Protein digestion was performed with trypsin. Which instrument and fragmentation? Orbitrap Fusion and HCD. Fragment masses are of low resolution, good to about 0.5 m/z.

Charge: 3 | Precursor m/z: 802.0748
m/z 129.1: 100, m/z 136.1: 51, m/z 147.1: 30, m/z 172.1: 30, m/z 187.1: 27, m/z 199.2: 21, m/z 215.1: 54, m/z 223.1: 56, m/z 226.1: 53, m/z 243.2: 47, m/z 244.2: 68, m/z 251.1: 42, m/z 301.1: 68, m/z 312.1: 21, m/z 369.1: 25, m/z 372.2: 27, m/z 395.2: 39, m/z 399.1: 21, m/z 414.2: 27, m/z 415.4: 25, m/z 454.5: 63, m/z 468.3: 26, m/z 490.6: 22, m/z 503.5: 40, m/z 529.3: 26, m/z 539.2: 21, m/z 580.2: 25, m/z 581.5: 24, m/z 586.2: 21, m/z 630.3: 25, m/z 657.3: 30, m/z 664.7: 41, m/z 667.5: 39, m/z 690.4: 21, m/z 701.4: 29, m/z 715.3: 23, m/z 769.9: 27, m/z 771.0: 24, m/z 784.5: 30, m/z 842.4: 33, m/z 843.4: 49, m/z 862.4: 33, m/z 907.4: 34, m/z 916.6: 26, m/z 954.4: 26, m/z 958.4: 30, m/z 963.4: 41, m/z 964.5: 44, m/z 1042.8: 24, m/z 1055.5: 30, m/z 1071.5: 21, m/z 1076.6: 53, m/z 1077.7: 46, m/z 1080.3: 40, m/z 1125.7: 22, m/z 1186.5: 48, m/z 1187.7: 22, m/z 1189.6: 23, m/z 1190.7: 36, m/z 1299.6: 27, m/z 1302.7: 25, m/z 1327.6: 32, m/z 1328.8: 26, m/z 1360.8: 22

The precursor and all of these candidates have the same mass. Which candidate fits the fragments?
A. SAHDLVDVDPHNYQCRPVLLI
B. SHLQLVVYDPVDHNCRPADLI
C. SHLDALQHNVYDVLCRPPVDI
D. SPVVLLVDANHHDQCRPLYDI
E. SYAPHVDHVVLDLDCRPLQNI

E - SYAPHVDHVVLDLDCRPLQNI.

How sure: 99%
Interpreted peaks: 136.1 = imm(Y); 223.1 = a_2; 251.1 = b_2; 454.5 = b_8(2+); 667.5 = b_12(2+); 843.4 = y_7; 907.4 = b_8; 958.4 = y_8; 1071.5 = y_9; 1080.3 = b_19(2+); 1186.5 = y_10; 1187.7 = y_10+i; 1299.6 = y_11